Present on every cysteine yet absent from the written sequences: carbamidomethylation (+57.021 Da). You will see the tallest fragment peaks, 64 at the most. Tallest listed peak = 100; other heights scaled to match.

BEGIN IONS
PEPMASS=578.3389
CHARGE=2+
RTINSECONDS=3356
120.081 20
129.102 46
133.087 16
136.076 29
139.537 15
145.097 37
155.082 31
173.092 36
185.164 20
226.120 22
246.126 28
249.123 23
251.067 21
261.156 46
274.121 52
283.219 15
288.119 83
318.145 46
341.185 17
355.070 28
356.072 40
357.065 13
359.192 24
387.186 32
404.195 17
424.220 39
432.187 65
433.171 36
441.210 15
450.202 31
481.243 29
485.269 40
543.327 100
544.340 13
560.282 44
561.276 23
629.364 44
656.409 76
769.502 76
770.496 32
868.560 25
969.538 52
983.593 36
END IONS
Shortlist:
  TADVILPISAR	0.99
PTMs: none
Error: -2.3 ppm
Matched intensity: 36%
Backbone bonds with an ion: 5 of 10
From protein: DNA, SC003 (AO090003000028, Q2UME8)
Taxon: Aspergillus oryzae
Order not fixed by the main ion series: T1-A2, P7-R11
Matched peaks:
- 543.327: y5
- 656.409: y6
- 769.502: y7
- 868.560: y8
- 983.593: y9
- 173.092: b2
- 288.119: b3
- 387.186: b4
- 155.082: b2-H2O
- 145.097: a2
- 359.192: a4

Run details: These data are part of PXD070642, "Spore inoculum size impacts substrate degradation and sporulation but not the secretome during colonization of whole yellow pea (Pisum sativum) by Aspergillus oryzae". The study covers Lathyrus oleraceus and Aspergillus oryzae RIB40. Aqueous extracts of colonized peas; SDC lysis, TCEP/CAA reduction-alkylation, Lys-C/trypsin digestion, C18 cleanup; nanoLC C18 85 min gradient, Orbitrap Exploris 480 DDA HCD, technical triplicates. enzyme=trypsin. Instrument used: Orbitrap Exploris 480.